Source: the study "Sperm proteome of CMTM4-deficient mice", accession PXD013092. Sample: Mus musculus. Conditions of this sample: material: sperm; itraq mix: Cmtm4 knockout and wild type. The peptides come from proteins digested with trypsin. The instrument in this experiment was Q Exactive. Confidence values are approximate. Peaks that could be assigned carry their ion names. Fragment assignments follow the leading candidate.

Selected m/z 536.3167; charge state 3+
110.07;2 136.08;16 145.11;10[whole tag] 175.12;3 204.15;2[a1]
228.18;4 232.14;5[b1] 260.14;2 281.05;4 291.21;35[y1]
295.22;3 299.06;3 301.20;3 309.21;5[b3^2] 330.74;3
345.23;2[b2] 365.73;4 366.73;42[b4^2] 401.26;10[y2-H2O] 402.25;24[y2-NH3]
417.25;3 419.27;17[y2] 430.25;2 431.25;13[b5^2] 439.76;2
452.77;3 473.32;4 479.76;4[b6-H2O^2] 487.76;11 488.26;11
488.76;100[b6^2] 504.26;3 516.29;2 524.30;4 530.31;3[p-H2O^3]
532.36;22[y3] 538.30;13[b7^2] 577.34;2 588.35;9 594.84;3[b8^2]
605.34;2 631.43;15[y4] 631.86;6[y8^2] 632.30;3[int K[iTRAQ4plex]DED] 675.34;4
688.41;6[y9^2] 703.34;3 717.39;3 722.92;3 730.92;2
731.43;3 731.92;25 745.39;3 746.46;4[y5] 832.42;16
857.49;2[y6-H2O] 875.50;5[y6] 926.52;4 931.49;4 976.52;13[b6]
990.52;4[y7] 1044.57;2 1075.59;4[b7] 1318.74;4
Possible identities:
- [iTRAQ4plex]-SLK[iTRAQ4plex]DEDVLQK[iTRAQ4plex] 99%
Modifications: an iTRAQ 4-plex tag on the N-terminus, an iTRAQ 4-plex tag on K3 and an iTRAQ 4-plex tag on K10
Chemical formula: C62[13C]9H123N16[15N]3O22
Precursor mass error: -1.3 ppm
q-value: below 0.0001
Protein match: Very-long-chain enoyl-CoA reductase (Tecr, Q9CY27)
Organism: Mus musculus
Measured neutral mass: 1605.928 Da
Residues whose order the peaks leave open: none